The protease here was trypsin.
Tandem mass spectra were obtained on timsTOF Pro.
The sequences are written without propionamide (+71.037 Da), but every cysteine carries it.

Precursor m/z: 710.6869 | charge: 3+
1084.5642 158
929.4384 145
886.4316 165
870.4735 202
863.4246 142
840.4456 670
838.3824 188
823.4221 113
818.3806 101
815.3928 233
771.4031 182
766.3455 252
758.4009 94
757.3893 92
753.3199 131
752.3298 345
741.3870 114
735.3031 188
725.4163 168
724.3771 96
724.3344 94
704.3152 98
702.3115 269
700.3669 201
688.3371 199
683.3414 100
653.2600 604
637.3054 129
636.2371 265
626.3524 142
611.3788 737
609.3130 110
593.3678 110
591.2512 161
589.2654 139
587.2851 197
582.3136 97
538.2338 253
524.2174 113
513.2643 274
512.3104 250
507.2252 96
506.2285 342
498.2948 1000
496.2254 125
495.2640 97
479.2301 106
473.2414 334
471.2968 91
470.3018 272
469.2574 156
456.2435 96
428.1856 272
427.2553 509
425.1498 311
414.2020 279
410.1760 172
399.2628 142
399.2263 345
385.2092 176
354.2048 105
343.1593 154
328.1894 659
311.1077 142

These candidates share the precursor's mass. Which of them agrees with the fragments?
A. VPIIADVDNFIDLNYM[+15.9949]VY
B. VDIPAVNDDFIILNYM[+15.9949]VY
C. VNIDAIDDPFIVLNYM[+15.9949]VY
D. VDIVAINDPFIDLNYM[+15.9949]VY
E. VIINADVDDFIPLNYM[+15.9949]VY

D, namely VDIVAINDPFIDLNYM[+15.9949]VY. Totals of matched b and y ions: 4 for A, 4 for B, 6 for C, 10 for D and 6 for E.

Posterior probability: 99%
Peak assignments: 498.2948 b5, 611.3788 b6, 840.4456 b8, 328.1894 b3, 427.2553 b4, 399.2263 internal DIVA, 506.2285 internal DLNY, 473.2414 internal DPFI, 425.1498 internal NYM[+15.9949], 414.2020 internal AIND, 428.1856 y3, 470.3018 a5, 538.2338 internal LNYM[+15.9949], 700.3669 internal PFIDLN, 410.1760 y3-H2O, 725.4163 b7, 591.2512 y4, 1084.5642 b10, 343.1593 internal IND, 399.2628 a4, 524.2174 internal NYM[+15.9949]V, 823.4221 b8-NH3, 593.3678 b6-H2O, 818.3806 y6, 456.2435 internal IDLN